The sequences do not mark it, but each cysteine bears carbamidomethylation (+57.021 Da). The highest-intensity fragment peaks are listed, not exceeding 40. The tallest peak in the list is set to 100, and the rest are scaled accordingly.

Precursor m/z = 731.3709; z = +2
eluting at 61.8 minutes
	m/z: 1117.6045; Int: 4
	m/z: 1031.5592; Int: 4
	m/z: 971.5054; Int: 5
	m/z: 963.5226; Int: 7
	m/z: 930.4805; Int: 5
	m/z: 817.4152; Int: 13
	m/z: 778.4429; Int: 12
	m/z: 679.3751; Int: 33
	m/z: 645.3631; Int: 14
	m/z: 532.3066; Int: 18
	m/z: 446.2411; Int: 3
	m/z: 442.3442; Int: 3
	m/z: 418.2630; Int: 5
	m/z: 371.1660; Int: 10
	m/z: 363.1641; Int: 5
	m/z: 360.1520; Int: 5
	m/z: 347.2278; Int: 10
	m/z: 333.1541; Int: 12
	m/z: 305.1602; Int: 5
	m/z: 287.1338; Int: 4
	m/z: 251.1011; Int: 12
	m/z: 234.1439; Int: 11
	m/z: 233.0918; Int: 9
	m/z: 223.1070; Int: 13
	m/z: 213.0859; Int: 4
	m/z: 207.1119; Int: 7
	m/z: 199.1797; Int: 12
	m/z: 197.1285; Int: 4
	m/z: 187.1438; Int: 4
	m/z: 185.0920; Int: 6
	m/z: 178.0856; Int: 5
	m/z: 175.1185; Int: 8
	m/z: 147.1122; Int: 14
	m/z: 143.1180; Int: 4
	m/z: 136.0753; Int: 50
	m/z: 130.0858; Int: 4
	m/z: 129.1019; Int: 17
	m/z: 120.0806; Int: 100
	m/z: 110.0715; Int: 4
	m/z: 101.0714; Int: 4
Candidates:
1. YSFTNAVFGGAISK (confidence 99%)
Modifications: none | Monoisotopic mass: 1460.7300 Da | Precursor error: -1.9 ppm | Cleavages seen: 9 of 13 | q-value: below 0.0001 | Order taken from the database: Y1-S2, F3-T4, N5-A6
Explained peaks:
	m/z: 1117.6045; Int: 4 [n/a]
	m/z: 1031.5592; Int: 4 [n/a]
	m/z: 971.5054; Int: 5 [n/a]
	m/z: 963.5226; Int: 7 [y10]
	m/z: 930.4805; Int: 5 [n/a]
	m/z: 817.4152; Int: 13 [n/a]
	m/z: 778.4429; Int: 12 [y8]
	m/z: 679.3751; Int: 33 [y7]
	m/z: 645.3631; Int: 14 [n/a]
	m/z: 532.3066; Int: 18 [y6]
	m/z: 446.2411; Int: 3 [n/a]
	m/z: 442.3442; Int: 3 [n/a]
	m/z: 418.2630; Int: 5 [y4]
	m/z: 371.1660; Int: 10 [n/a]
	m/z: 363.1641; Int: 5 [int(FTN)]
	m/z: 360.1520; Int: 5 [n/a]
	m/z: 347.2278; Int: 10 [y3]
	m/z: 333.1541; Int: 12 [int(FGGA)]
	m/z: 305.1602; Int: 5 [n/a]
	m/z: 287.1338; Int: 4 [int(TNA)]
	m/z: 251.1011; Int: 12 [b2]
	m/z: 234.1439; Int: 11 [y2]
	m/z: 233.0918; Int: 9 [b2-H2O]
	m/z: 223.1070; Int: 13 [a2]
	m/z: 213.0859; Int: 4 [n/a]
	m/z: 207.1119; Int: 7 [n/a]
	m/z: 199.1797; Int: 12 [n/a]
	m/z: 197.1285; Int: 4 [n/a]
	m/z: 187.1438; Int: 4 [n/a]
	m/z: 185.0920; Int: 6 [n/a]
	m/z: 178.0856; Int: 5 [n/a]
	m/z: 175.1185; Int: 8 [n/a]
	m/z: 147.1122; Int: 14 [y1]
	m/z: 143.1180; Int: 4 [n/a]
	m/z: 136.0753; Int: 50 [imm(Y)]
	m/z: 130.0858; Int: 4 [y1-NH3]
	m/z: 129.1019; Int: 17 [y1-H2O]
	m/z: 120.0806; Int: 100 [imm(F)]
	m/z: 110.0715; Int: 4 [n/a]
	m/z: 101.0714; Int: 4 [n/a]

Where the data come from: Sample conditions: material: cell pellet. Peptides were generated by digestion with trypsin. MS used: Q Exactive.